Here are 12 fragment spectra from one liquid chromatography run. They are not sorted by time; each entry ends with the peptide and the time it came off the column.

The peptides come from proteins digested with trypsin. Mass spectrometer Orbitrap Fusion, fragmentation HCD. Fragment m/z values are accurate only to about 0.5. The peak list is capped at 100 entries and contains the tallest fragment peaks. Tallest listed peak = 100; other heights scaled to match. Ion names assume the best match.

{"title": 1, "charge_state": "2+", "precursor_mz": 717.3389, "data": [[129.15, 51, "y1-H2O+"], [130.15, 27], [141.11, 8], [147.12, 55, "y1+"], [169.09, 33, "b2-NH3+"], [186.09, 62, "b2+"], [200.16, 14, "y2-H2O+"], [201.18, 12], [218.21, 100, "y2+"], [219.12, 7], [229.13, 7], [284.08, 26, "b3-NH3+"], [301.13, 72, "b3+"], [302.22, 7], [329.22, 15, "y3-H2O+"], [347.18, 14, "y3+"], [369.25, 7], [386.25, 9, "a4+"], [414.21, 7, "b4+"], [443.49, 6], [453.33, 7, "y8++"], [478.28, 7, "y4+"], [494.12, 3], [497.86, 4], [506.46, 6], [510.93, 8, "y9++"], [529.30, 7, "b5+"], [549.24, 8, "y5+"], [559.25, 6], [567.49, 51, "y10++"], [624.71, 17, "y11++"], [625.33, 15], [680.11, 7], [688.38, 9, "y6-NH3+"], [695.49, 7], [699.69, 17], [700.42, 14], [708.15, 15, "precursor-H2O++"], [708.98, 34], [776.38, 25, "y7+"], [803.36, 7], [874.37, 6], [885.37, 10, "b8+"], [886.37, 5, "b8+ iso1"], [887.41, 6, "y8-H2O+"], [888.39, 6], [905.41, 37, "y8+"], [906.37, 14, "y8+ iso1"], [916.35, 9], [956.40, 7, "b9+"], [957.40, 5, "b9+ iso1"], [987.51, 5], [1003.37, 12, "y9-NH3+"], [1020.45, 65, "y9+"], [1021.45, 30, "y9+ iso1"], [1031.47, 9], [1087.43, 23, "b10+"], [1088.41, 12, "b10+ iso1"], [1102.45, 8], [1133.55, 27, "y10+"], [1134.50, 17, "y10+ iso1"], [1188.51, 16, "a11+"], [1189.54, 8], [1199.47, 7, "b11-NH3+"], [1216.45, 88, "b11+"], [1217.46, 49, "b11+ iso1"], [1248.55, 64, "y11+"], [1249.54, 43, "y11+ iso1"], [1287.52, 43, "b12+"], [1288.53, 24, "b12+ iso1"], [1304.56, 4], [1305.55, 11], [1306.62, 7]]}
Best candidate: GQDLDEARAMEAK
Confidence: confident
Retention time: 20.6 min

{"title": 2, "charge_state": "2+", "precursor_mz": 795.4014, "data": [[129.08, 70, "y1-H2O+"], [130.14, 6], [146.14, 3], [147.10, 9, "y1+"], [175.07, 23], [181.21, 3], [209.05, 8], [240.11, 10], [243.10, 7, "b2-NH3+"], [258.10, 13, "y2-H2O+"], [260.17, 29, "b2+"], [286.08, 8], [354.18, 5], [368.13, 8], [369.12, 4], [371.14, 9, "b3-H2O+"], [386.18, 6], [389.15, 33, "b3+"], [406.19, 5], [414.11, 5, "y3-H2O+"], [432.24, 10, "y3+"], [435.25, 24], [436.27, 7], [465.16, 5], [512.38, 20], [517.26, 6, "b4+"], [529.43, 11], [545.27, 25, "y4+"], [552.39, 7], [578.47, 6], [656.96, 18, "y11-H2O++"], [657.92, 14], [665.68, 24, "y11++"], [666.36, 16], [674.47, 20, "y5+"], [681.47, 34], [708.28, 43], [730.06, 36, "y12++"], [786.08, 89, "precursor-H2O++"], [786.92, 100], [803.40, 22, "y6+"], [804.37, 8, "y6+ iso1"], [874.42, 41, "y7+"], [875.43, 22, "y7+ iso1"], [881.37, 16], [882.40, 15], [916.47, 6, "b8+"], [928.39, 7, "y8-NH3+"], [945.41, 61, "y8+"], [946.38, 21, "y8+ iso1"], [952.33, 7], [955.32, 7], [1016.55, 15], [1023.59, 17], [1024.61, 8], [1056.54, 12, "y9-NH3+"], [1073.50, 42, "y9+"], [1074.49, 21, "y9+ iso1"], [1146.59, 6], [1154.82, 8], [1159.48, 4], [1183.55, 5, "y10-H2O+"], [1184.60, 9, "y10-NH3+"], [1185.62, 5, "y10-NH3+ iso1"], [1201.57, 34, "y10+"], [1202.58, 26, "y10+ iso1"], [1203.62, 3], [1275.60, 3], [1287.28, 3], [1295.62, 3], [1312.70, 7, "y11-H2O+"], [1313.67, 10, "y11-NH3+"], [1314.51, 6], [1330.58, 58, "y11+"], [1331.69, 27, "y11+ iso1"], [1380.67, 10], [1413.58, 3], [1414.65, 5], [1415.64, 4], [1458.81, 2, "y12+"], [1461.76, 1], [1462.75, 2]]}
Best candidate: MKEQQAAEELREK
Confidence: confident
Retention time: 17.4 min

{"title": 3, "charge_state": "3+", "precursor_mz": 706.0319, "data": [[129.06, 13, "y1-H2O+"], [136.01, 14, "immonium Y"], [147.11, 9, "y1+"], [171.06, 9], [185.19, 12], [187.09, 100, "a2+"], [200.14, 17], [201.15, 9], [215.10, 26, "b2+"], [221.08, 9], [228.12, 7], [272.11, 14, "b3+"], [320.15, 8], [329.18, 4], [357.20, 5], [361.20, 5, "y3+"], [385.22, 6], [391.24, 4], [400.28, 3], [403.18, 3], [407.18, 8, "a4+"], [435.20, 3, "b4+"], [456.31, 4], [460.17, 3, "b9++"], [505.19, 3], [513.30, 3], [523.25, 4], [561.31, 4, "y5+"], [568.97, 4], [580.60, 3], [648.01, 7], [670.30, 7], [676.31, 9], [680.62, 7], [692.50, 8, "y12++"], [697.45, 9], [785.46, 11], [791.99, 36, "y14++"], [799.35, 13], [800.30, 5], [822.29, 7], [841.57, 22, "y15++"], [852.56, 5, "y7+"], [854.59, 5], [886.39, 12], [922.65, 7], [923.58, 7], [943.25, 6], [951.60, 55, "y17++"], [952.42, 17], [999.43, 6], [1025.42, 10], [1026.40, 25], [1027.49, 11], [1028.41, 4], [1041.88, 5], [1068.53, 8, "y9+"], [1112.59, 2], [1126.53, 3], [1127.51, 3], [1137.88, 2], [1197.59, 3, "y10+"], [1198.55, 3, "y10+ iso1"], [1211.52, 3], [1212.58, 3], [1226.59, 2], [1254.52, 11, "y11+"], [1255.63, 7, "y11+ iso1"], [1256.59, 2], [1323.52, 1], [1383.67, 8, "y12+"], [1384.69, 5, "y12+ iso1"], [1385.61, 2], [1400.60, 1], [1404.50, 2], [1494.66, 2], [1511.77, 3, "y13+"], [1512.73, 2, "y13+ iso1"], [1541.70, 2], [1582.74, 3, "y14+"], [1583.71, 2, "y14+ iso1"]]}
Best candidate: TLGYVAQEGESEKYSLTLK
Confidence: confident
Retention time: 45.7 min

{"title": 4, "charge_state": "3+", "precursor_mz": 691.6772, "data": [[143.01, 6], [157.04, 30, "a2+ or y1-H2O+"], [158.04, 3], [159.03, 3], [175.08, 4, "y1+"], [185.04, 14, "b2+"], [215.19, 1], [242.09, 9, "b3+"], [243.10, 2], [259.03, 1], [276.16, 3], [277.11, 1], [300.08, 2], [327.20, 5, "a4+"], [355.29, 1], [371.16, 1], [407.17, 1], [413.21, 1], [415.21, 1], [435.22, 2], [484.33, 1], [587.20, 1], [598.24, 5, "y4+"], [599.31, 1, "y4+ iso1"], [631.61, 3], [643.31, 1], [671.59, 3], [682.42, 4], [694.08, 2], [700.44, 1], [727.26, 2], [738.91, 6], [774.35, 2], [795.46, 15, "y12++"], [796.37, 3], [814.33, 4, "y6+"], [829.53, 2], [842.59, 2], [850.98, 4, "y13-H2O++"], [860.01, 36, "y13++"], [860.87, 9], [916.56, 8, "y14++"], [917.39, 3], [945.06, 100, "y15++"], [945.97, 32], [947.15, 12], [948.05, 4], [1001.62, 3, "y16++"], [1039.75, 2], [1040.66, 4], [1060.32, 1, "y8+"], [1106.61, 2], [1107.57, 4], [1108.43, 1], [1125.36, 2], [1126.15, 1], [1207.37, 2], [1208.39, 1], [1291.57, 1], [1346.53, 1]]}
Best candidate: ALGIELLRFDMSEYMER
Confidence: confident
Retention time: 93.1 min

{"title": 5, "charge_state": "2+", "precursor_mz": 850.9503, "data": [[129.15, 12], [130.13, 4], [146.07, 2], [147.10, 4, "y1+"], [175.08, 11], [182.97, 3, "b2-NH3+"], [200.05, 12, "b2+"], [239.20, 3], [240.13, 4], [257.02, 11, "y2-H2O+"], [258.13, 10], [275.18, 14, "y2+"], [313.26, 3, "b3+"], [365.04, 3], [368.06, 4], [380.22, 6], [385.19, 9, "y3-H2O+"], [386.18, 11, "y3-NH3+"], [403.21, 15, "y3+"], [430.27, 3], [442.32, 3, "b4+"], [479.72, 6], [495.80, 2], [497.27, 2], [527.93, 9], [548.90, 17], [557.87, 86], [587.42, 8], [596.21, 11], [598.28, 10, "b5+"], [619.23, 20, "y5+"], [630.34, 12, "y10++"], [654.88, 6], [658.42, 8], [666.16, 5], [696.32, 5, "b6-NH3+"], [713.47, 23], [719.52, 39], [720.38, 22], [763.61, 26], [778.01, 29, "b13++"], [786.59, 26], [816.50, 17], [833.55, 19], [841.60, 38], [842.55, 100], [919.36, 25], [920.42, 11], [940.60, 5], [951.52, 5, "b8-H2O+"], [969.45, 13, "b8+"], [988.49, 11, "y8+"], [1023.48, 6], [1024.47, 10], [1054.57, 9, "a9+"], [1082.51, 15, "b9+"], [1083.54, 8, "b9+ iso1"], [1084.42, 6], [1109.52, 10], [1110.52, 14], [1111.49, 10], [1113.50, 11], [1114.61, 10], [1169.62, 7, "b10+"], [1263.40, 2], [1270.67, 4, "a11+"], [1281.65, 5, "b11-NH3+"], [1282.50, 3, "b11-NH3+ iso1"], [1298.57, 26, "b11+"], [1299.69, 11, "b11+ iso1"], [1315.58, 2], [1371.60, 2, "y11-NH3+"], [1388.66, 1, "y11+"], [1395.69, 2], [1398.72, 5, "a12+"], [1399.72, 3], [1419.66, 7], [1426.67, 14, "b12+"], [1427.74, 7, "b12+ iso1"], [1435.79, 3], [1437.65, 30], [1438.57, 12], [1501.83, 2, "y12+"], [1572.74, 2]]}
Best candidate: AQLERDKQLSEQQK
Confidence: confident
Retention time: 15.0 min

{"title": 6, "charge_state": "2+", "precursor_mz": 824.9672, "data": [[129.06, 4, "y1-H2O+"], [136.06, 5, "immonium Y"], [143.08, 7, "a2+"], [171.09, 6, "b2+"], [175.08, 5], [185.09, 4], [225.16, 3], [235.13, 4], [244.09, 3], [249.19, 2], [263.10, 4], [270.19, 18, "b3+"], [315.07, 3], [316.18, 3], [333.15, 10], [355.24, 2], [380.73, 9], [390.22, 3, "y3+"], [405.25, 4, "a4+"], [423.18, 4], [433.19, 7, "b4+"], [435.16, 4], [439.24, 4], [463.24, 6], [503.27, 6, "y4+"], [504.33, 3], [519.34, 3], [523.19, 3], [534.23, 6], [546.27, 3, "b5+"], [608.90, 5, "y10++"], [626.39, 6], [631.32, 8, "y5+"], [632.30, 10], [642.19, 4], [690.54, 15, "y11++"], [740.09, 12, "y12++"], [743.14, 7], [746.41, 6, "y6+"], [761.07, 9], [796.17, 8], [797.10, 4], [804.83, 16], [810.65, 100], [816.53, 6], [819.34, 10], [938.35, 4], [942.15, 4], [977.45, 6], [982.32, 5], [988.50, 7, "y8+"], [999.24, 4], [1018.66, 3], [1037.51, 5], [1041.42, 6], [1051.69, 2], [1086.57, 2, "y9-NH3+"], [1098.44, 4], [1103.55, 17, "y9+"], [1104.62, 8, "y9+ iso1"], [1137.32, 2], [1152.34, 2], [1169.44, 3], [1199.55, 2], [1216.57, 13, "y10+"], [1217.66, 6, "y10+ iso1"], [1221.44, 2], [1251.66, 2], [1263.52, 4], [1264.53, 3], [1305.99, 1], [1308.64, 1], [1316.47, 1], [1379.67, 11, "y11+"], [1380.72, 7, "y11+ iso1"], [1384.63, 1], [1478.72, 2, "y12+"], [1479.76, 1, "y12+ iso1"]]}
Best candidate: GIVYIDEIDKISRK
Confidence: confident
Retention time: 44.6 min

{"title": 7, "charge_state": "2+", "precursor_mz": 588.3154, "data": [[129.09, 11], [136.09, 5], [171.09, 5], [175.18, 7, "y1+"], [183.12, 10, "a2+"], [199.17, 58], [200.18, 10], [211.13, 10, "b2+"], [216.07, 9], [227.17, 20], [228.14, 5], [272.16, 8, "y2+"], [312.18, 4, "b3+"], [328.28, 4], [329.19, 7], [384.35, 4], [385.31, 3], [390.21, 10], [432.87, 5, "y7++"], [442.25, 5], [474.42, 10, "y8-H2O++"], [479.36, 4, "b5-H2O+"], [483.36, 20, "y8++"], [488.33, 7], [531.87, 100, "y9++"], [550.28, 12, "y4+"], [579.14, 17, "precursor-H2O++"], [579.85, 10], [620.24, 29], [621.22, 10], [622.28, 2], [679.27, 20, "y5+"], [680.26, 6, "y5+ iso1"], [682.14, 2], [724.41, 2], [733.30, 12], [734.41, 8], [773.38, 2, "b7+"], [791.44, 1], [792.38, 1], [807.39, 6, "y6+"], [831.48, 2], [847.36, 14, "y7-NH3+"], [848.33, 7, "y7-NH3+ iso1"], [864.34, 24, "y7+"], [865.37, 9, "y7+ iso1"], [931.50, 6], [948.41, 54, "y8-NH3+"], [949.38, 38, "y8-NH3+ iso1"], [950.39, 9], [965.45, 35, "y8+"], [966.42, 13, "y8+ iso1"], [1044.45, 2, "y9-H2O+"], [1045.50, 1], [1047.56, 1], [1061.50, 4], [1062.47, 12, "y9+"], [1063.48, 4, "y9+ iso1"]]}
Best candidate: LPTGKEFMPR
Confidence: confident
Retention time: 27.5 min

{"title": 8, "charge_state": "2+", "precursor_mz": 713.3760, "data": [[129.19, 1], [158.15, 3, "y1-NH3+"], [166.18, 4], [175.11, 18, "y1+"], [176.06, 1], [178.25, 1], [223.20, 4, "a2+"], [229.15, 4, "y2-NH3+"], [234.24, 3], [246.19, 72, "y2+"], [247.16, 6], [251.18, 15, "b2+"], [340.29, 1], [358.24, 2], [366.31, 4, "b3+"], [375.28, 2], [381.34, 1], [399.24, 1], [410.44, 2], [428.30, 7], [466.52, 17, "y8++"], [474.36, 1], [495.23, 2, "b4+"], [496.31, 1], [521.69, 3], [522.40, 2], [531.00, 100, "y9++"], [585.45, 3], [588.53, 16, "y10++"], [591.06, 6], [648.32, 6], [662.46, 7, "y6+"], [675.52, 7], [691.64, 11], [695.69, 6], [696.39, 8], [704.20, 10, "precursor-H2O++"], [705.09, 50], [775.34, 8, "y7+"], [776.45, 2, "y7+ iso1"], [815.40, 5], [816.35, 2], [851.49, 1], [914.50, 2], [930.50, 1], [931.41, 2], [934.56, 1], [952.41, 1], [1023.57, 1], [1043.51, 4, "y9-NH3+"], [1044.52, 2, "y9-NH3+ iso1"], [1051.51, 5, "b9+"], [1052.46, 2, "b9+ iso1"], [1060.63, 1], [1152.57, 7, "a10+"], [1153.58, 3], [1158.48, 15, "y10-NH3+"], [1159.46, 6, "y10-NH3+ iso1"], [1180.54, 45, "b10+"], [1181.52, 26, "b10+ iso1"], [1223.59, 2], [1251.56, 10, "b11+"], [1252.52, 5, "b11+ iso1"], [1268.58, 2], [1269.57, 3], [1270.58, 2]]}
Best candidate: LHDERLSTVEAR
Confidence: confident
Retention time: 17.9 min

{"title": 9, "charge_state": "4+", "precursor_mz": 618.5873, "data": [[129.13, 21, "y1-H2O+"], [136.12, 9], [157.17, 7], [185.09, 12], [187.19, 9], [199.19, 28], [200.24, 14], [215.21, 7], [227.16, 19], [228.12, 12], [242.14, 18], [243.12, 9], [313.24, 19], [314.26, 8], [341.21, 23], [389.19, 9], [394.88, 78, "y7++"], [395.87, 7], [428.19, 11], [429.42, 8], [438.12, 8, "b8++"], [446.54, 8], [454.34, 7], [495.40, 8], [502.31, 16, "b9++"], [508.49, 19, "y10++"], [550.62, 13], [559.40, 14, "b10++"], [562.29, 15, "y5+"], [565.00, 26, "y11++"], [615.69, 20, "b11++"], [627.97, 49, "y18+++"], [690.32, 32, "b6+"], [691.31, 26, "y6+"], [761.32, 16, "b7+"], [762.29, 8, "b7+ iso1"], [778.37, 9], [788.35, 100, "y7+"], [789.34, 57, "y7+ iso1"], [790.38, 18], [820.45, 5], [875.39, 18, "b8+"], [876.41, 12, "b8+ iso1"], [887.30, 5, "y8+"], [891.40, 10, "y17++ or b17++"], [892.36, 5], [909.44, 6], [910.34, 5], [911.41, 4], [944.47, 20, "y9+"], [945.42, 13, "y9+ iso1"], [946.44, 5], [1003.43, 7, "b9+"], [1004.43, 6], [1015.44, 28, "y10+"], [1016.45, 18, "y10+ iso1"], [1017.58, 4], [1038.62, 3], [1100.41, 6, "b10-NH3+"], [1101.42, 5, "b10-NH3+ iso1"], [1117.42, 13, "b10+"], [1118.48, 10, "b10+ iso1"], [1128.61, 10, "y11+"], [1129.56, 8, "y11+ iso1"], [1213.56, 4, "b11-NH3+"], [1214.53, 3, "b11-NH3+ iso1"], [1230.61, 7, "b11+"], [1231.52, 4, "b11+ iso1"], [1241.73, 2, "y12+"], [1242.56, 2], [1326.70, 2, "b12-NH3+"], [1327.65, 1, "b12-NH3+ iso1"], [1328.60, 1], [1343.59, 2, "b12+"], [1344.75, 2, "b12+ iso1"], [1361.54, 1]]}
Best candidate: GDFRITANQNLIIAGVPESEKAK
Confidence: confident
Retention time: 50.9 min

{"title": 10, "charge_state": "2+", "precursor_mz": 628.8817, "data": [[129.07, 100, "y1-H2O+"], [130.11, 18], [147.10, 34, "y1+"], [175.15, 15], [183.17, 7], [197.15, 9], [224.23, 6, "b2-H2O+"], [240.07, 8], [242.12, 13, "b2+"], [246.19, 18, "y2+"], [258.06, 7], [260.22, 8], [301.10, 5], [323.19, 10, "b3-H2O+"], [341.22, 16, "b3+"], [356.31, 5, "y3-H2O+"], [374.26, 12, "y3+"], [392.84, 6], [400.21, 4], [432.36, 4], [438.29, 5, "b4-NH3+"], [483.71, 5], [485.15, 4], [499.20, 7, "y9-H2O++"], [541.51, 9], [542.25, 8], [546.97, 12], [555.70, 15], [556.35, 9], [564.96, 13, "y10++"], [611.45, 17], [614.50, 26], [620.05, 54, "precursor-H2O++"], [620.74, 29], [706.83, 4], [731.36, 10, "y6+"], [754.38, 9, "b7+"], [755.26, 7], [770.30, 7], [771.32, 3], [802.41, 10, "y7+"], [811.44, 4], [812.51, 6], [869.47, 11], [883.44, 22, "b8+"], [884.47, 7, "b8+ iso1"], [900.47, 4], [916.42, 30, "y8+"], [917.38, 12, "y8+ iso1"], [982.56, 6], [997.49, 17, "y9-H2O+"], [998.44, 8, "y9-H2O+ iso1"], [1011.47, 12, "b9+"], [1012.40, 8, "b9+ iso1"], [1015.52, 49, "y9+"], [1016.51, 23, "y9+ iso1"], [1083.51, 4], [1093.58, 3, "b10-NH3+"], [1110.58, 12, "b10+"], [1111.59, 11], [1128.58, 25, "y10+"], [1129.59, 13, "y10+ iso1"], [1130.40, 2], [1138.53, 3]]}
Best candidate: KLVNADIEKVK
Confidence: fairly confident
Retention time: 19.5 min

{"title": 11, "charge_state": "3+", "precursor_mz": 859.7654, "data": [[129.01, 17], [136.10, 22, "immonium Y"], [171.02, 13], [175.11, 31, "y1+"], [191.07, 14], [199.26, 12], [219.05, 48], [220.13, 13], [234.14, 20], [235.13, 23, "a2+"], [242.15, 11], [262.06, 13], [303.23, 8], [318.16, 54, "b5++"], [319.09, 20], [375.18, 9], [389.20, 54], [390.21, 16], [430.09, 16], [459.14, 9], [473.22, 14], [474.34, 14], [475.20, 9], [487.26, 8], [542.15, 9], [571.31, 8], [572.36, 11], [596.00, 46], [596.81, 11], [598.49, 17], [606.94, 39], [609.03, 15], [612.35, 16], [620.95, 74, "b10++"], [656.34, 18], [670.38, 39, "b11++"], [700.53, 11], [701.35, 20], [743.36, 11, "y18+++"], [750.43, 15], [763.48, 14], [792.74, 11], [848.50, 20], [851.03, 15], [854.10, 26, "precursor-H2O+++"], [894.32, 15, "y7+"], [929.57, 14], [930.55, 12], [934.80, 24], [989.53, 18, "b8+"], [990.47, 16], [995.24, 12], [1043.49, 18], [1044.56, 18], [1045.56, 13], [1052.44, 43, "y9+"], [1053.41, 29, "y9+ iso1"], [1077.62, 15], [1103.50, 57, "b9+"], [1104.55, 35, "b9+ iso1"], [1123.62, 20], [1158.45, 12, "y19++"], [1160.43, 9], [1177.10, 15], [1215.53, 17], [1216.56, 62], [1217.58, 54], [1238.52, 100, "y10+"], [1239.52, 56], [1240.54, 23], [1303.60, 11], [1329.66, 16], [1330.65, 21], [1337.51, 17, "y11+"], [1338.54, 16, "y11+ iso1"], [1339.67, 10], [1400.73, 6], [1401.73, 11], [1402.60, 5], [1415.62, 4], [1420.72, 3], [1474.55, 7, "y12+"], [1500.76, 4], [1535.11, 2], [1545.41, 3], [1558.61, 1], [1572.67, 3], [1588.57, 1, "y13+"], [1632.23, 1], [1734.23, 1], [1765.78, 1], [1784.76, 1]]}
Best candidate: VYSREQLLNHVWGTNVYVEDR
Confidence: confident
Retention time: 52.3 min

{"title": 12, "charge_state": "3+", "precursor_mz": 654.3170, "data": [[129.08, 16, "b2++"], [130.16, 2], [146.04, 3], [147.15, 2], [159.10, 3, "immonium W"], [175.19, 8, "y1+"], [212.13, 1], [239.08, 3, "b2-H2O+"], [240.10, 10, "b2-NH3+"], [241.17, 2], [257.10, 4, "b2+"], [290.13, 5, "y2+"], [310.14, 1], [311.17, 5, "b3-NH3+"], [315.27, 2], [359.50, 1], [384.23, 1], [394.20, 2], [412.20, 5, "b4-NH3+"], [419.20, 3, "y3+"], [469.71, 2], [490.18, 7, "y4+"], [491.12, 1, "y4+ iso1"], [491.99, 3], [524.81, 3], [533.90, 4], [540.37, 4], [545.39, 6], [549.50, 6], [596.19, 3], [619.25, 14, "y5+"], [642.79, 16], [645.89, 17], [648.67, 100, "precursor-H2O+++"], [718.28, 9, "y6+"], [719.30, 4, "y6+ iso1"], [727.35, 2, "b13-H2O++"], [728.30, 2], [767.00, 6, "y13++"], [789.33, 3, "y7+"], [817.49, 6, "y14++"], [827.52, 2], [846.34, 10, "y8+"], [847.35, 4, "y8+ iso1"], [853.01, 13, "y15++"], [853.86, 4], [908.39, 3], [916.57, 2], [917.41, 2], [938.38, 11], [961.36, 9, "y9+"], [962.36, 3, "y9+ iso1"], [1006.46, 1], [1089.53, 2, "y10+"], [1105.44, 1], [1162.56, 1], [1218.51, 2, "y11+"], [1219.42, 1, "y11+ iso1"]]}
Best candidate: QQATWKEKDGAVEAEDR
Confidence: confident
Retention time: 17.5 min